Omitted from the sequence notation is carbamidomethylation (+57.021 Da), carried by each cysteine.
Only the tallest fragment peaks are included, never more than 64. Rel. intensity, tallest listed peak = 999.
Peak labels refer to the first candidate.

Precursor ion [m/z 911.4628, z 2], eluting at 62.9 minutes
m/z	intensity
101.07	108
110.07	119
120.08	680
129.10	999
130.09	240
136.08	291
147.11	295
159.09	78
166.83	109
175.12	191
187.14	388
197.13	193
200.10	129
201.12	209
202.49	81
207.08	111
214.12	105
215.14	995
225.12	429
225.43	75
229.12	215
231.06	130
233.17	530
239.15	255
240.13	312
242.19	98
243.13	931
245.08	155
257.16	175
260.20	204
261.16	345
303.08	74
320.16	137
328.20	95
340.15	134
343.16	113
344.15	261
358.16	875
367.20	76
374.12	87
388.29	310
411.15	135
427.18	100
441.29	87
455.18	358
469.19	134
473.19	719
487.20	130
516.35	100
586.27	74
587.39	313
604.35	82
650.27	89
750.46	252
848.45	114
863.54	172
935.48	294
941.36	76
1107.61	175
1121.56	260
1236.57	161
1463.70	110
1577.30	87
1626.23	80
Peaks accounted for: 147.11 [y1 +K], 260.20 [y2 +L], 388.29 [y3 +K], 516.35 [y4 +Q], 587.39 [y5 +A], 750.46 [y6 +Y], 863.54 [y7 +L], 1107.61 [y9 +DE], 243.13 [b2 +[Acetyl]-SI], 358.16 [b3 +D], 473.19 [b4 +D], 586.27 [b5 +L], 129.10 [y1-H2O], 130.09 [y1-NH3], 242.19 [y2-H2O], 225.12 [b2-H2O], 340.15 [b3-H2O], 455.18 [b4-H2O], 215.14 [a2], 200.10 [int. AQ], 201.12 [int. ID-CO], 229.12 [int. ID], 231.06 [int. DD], 245.08 [int. ED], 257.16 [int. QK], 328.20 [int. AQK], 344.15 [int. IDD], 374.12 [int. EDE], 487.20 [int. LEDE], 101.07 [imm. Q], 136.08 [imm. Y]
Leading candidate: [Acetyl]-SIDDLEDELYAQKLK, confident, 99%
Mods: acetylation on the N-terminus
Elemental formula: C80H128N18O30
Calculated mass: 1820.9044 Da
Protein: Tropomyosin alpha-1 chain (TPM1, P09493)
Residues: 252-266
Residues the ladder does not order: S1-I2, D7-E8

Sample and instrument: The biological material was derived from Homo sapiens. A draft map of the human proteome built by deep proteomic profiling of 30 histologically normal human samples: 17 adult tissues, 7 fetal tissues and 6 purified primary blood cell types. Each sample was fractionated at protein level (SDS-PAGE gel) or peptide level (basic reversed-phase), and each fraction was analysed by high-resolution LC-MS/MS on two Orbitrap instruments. Experimental condition: clinical group: histologically normal; time: adult; material: B cells; extract: basic reversed-phase peptide fractionation; method: basic reversed-phase fractionation, LTQ Orbitrap Velos; fraction: 19. The enzyme used for digestion was trypsin. Fragmentation by HCD.